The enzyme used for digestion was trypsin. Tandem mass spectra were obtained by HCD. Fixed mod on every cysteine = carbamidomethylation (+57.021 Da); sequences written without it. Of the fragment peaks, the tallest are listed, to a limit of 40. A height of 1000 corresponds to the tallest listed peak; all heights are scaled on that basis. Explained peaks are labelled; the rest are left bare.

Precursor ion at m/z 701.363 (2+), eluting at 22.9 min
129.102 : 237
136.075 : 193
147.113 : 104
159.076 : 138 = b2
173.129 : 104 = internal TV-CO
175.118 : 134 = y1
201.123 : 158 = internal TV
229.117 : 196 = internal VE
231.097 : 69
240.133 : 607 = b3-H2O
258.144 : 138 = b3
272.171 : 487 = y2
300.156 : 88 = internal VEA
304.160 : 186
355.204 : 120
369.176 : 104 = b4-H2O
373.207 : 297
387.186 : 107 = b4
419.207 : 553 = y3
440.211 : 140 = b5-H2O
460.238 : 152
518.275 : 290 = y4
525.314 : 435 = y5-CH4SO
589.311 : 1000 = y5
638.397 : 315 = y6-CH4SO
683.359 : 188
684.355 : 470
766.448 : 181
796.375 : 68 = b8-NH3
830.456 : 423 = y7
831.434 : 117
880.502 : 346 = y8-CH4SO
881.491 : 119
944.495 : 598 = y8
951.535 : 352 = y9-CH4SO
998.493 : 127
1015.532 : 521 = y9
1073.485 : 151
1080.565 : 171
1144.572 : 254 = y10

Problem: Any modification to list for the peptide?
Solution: Affirmative: oxidation on M11.

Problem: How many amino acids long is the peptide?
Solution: Residue count: 13.

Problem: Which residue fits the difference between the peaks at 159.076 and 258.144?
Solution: Between the peaks lies a gap of 99.068, matching valine (V), for which the residue mass is 99.068.

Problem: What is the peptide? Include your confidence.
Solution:
- GTVEANQIAVM(ox)PR [firm]

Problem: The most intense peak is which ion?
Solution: At m/z 589.311 the ion is y5, which denotes the last 5 residues (AVMPR), charge 1+.